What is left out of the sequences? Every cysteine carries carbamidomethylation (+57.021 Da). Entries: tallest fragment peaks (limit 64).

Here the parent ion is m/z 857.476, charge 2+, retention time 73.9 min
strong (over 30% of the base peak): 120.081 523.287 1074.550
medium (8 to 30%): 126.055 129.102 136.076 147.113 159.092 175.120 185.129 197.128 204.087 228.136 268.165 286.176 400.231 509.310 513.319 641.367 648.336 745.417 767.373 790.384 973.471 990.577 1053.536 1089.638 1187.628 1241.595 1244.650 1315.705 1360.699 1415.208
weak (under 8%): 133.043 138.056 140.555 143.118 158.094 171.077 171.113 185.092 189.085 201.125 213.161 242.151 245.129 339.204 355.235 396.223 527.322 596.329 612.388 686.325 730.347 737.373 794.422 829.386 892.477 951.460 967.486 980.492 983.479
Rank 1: AITIAGIPQ[Deamidated]SIIECVK (high, 95%)
PTMs: deamidation on Q9 | Molecular formula: C76H132N18O24S | Theoretical neutral mass: 1712.9383 Da | Backbone bonds with an ion: 8 of 15 | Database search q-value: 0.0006 | From protein: Poly(rC)-binding protein 2 (PCBP2, Q15366) | Residues: 145-160 | Measured neutral mass: 1712.937 Da | Residues the ladder does not order: A1-I2, P8-I11, I12-V15
Peak assignments: 129.102 y1-18, 133.043 Imm-C(cam), 147.113 y1, 185.129 b2, 242.151 IAG internal, 268.165 b3-18, 286.176 b3, 339.204 AGIP internal, 355.235 IAGI internal, 509.310 b6-18, 527.322 b6, 648.336 y5, 1074.550 y9, 1187.628 y10, 1244.650 y11, 1315.705 y12

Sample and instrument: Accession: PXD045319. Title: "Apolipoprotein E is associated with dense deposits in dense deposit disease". Organism: Homo sapiens. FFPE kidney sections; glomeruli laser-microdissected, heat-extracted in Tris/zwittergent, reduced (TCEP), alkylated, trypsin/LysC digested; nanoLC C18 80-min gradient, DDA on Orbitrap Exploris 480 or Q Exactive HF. Recorded for this sample: material: laser-microdissected glomeruli (FFPE kidney biopsy). The proteins were cleaved with trypsin.